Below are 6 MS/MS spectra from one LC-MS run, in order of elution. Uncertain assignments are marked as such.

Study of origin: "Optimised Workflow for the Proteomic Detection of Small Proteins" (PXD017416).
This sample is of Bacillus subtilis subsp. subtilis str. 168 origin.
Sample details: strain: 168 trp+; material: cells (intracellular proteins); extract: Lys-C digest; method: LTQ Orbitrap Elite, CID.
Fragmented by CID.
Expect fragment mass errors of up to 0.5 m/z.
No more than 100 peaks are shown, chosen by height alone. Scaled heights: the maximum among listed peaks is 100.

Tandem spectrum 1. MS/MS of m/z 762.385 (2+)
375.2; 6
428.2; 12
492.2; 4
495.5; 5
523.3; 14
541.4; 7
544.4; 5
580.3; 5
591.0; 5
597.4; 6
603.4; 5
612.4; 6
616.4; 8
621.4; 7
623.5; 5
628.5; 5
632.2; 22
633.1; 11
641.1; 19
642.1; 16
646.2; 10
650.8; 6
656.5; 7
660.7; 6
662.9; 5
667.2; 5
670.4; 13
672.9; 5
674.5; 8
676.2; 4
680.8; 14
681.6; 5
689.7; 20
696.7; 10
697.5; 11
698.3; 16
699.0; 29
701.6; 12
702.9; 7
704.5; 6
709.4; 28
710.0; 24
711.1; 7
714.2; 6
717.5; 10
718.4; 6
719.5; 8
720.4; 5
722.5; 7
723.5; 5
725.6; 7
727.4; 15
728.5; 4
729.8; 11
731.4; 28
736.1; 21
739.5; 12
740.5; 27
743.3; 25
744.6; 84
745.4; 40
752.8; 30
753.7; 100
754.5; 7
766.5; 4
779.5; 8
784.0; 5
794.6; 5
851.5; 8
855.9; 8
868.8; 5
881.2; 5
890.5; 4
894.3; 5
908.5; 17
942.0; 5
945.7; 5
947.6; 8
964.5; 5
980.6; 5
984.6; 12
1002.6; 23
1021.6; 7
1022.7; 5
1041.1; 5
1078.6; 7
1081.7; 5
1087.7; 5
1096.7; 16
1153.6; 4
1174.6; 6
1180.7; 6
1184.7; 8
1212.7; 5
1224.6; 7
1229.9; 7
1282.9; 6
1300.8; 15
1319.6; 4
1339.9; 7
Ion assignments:
428.2	y3
541.4	y4
779.5	y6
908.5	y7
1021.6	y8
641.1	y10^2
698.3	y11^2
616.4	b5
1096.7	b9
523.3	y4-H2O
890.5	y7-H2O
727.4	b6-H2O
1078.6	b9-H2O
753.7	parent-H2O^2
1022.7	y8 isotope
Matches:
  KDQMIEHTISH[+57.0215]K [moderate, 70%]
  something else [very low, 30%]

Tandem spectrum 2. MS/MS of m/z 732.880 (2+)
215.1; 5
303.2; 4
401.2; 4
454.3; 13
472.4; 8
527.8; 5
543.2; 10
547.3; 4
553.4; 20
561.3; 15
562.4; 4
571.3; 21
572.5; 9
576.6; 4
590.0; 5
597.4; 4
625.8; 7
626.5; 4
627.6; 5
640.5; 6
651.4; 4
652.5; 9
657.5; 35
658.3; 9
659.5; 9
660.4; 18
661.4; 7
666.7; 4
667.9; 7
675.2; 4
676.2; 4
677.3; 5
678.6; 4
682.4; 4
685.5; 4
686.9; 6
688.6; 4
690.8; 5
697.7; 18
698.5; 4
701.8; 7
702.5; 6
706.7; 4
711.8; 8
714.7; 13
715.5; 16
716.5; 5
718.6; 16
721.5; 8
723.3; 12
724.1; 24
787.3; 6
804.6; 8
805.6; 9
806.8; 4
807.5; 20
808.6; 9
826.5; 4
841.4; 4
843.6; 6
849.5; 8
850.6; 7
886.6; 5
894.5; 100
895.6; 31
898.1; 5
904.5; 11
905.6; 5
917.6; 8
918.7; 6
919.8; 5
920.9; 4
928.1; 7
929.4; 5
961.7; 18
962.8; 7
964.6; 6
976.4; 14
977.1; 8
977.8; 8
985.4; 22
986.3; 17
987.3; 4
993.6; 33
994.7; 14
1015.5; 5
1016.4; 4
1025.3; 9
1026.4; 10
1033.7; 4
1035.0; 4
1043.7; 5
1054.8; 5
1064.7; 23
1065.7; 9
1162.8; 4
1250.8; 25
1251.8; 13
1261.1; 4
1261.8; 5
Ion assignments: no assignments
Matches: unknown

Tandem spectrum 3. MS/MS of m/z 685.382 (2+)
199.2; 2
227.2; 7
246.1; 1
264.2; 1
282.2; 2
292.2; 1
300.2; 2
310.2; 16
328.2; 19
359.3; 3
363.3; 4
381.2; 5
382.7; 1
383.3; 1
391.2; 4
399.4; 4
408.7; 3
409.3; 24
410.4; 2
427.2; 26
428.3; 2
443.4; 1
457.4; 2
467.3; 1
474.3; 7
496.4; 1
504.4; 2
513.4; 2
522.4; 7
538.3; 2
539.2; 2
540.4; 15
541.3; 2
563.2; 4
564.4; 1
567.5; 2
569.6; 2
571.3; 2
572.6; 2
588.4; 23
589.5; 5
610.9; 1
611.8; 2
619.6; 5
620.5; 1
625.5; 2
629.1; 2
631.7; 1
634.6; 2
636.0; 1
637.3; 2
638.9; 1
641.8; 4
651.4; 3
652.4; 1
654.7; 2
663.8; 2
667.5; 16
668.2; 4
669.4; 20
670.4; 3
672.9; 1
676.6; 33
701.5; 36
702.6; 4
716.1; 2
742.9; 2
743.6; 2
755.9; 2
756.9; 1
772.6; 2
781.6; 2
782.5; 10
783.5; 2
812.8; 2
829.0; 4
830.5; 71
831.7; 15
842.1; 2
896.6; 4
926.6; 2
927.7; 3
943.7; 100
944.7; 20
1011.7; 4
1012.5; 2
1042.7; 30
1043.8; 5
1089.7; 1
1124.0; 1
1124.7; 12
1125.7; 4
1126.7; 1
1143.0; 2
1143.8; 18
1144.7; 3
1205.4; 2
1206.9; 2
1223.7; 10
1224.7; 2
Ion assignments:
359.3	y3
474.3	y4
588.4	y5
701.5	y6
830.5	y7
943.7	y8
1042.7	y9
1143.8	y10
572.6	y10^2
227.2	b2
328.2	b3
427.2	b4
540.4	b5
669.4	b6
782.5	b7
896.6	b8
1011.7	b9
1124.7	b10
1223.7	b11
926.6	y8-NH3
310.2	b3-H2O
409.3	b4-H2O
522.4	b5-H2O
651.4	b6-H2O
399.4	a4
676.6	parent-H2O^2
410.4	b4-H2O isotope
428.3	b4 isotope
541.3	b5 isotope
589.5	y5 isotope
652.4	b6-H2O isotope
670.4	b6 isotope
702.6	y6 isotope
783.5	b7 isotope
831.7	y7 isotope
944.7	y8 isotope
1012.5	b9 isotope
1043.8	y9 isotope
1144.7	y10 isotope
1224.7	b11 isotope
Matches:
  [+26.0157]-EATVLELNDLVK [high, 90%]
Source protein: Large ribosomal subunit protein bL12 (rplL, P02394) | Position in protein: 14-25 | Residues the ladder does not order: E1-A2

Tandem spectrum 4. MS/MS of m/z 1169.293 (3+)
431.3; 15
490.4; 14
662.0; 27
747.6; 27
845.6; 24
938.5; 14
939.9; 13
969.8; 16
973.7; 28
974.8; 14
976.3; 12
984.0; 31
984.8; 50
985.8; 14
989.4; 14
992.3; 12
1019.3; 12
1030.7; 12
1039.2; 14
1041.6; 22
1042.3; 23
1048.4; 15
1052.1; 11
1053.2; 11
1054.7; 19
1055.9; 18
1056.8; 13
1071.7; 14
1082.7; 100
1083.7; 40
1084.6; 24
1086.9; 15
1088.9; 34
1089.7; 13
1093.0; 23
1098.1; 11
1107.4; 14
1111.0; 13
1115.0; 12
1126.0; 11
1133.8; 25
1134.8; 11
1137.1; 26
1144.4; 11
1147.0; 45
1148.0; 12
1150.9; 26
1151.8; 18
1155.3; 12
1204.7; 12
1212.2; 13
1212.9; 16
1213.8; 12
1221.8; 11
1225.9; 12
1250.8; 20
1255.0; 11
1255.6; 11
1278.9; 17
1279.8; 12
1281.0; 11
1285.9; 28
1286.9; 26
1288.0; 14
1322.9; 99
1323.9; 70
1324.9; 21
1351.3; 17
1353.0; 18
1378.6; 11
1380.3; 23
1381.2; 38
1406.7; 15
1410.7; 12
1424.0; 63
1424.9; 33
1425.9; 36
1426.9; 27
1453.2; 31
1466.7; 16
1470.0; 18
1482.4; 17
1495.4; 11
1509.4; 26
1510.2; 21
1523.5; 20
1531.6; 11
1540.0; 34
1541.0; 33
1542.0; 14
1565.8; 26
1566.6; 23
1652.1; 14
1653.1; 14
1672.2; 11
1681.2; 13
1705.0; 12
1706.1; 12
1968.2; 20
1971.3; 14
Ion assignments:
490.4	y4
747.6	y7
973.7	y9
1088.9	y10
1225.9	y11
1322.9	y12
662.0	y12^2
1424.0	y13
1652.1	y15
984.0	y18^2
1115.0	y20^2
1212.9	y22^2
1082.7	b11
1278.9	b13
1425.9	b14
1540.0	b15
1042.3	b20^2
1093.0	b21^2
1565.8	b30^2
1071.7	y10-NH3
1054.7	a11
845.6	b17-H2O^2 or b24^3
974.8	y9 isotope
1083.7	b11 isotope
1089.7	y10 isotope
1279.8	b13 isotope
1424.9	y13 isotope
1426.9	b14 isotope
1541.0	b15 isotope
1653.1	y15 isotope
Matches:
  ISGVRTAPSNVPVFNPAFDITPHDLISGIITEK [very high, 99%]
Source protein: Methylthioribose-1-phosphate isomerase (mtnA, O31662) | Position in protein: 300-332 | Residues the ladder does not order: I1-V11, P12-V13, P16-F18, D19-I20, S27-I29, T31-K33

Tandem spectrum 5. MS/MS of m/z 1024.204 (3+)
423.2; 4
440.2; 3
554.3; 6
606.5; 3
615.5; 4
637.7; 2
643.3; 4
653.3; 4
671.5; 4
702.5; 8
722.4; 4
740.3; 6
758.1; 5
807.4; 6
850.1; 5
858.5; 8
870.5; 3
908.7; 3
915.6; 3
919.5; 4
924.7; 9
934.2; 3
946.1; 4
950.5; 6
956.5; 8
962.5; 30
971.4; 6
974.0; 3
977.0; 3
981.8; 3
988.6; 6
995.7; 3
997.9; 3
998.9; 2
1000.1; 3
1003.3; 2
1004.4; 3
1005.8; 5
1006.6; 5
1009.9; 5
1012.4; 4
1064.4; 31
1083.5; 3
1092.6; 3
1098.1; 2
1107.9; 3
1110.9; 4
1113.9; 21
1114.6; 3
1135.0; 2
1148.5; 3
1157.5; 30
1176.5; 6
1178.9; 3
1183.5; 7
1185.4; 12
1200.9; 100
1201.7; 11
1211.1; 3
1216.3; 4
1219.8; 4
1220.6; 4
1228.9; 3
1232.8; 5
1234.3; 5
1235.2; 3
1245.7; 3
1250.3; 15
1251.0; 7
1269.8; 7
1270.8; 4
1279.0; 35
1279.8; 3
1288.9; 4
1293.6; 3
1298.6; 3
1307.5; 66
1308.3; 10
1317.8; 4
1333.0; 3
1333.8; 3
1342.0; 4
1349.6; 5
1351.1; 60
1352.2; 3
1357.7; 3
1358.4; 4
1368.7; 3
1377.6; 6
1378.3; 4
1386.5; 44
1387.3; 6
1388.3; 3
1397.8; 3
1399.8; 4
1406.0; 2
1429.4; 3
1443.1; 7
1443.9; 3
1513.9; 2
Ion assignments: no assignments
Matches: not identified

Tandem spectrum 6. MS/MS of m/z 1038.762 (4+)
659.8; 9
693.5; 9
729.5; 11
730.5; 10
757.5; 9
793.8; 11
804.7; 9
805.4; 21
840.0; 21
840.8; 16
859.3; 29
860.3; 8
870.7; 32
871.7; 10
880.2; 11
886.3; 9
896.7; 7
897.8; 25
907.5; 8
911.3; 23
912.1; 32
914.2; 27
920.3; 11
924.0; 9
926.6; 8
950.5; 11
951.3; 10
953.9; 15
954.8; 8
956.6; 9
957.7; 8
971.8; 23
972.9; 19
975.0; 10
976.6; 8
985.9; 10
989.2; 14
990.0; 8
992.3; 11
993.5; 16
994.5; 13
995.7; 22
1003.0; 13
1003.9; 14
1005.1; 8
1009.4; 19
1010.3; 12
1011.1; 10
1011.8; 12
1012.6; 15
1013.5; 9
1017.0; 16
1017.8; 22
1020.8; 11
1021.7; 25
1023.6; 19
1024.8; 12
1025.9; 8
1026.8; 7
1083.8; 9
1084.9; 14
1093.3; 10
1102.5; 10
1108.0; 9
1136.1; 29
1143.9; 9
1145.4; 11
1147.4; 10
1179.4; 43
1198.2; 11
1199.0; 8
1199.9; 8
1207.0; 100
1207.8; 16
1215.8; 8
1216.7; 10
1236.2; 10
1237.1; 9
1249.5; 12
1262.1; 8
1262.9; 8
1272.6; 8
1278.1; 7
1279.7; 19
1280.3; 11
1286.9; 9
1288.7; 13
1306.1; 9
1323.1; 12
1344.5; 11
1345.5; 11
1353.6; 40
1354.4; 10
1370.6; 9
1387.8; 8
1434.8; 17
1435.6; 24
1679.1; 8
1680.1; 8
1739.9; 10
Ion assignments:
1207.0	y21^2
1288.7	y22^2
976.6	b9
1739.9	b17
870.7	b17^2
1179.4	b22^2
Matches:
  STLFNAITQAGAESANYPFC[+57.0215]TIDPN[+0.9840]VGIVEVPDDRLQK [very low, 35%]
  STLFNAITQAGAESANYPFC[+57.0215]TIDPNVGIVEVPDDRLQ[+0.9840]K [very low, 25%]
  something else [low, 40%]